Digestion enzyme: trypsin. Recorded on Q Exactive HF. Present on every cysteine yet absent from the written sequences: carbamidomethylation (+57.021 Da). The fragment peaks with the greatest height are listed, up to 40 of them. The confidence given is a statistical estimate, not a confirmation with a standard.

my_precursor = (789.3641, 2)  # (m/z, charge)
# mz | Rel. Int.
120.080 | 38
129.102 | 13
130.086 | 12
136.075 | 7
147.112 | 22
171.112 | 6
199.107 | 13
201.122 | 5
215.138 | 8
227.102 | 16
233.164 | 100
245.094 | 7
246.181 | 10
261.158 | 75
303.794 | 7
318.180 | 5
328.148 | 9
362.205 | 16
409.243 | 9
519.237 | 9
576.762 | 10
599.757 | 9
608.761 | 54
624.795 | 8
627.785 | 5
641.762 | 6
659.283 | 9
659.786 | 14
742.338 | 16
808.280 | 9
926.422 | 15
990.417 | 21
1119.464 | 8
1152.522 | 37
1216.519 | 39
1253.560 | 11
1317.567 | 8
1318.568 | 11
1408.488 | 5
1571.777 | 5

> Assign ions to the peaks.
y1 +K	147.112
y2 +V	246.181
y3 +Y	409.243
y6 +SMD	742.338
y8 +TM(ox)	990.417
y9 +E	1119.464
y10 +P	1216.519
y10^2+	608.761
y11 +T	1317.567
y11^2+	659.283
b2 +FI	261.158
b3 +T	362.205
y1-H2O	129.102
y1-NH3	130.086
y8-CH4SO	926.422
y10-CH4SO	1152.522
y10-CH4SO^2+	576.762
y10-H2O^2+	599.757
y11-CH4SO	1253.560
a2	233.164
int TP-CO	171.112
int TP	199.107
int IT	215.138
int PE	227.102
int TPE	328.148
F immonium	120.080
Y immonium	136.075
y11 M+1	1318.568

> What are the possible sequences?
FITPETM(ox)SMDYVK [confident, 98%]

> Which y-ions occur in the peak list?
y1, y2, y3, y6, y8, y9, y10 and y11.

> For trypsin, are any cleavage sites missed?
No missed cleavages.